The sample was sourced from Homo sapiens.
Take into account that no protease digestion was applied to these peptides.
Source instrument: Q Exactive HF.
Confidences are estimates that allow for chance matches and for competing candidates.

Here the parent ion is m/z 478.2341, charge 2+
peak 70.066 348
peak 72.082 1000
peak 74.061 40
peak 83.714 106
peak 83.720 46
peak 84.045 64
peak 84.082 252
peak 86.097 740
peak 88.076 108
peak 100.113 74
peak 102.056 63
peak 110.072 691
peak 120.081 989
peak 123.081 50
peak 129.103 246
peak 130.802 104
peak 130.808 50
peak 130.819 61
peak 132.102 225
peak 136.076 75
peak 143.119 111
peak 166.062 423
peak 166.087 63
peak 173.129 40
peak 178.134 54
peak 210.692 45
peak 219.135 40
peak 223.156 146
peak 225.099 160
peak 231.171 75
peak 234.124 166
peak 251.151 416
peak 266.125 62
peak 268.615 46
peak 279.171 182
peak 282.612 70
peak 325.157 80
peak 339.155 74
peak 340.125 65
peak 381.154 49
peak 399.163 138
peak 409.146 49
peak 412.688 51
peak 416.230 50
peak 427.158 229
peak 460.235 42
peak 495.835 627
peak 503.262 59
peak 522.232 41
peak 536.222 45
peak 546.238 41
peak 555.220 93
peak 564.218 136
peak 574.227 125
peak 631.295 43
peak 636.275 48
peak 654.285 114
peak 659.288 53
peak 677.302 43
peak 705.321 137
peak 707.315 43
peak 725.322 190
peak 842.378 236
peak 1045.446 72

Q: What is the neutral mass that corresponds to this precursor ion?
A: In daltons, 954.454, from (m/z − 1.00728) × 2.

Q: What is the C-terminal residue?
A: Leucine or isoleucine (L/I)

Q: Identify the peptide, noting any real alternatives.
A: IHSDSHFL (99%)

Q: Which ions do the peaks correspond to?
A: 120.081 (imm(F)) | 86.097 (imm(L/I)) | 110.072 (imm(H)) | 251.151 (b2) | 842.378 (y7) | 427.158 (int(HSDS)) | 132.102 (y1) | 279.171 (y2) | 223.156 (a2) | 705.321 (y6) | 339.155 (b6++) | 340.125 (int(HSD)) | 503.262 (y4) | 659.288 (b6-H2O) | 412.688 (b7++) | 416.230 (y3) | 677.302 (b6) | 522.232 (b5-H2O)

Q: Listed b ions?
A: b2, b6 and b7.

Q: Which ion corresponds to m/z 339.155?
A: The ion b6++ accounts for m/z 339.155: the first 6 residues (IHSDSH), charge 2+.

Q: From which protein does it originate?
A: 1-phosphatidylinositol 3-phosphate 5-kinase (PIKFYVE, Q9Y2I7), residues 2002 to 2009.

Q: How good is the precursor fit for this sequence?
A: The calculated m/z equals 478.2352; accordingly, the error equals -2.4 ppm.